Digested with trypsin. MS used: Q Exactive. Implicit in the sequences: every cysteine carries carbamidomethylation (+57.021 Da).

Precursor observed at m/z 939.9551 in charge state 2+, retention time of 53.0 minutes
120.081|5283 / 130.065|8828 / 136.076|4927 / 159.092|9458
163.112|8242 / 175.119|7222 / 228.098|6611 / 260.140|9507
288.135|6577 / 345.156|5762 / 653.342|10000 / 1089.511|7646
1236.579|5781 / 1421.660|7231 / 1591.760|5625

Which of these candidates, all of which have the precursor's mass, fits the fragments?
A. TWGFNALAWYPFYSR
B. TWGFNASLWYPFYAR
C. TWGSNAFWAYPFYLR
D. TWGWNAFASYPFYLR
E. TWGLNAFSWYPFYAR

E

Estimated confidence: very high, 99%
Peak labels: y1+ 175.119 | y5+ 653.342 | y8+ 1089.511 | y9+ 1236.579 | y11+ 1421.660 | y13+ 1591.760 | b2+ 288.135 | b3+ 345.156 | a2+ 260.140 | F immonium 120.081 | Y immonium 136.076 | W immonium 159.092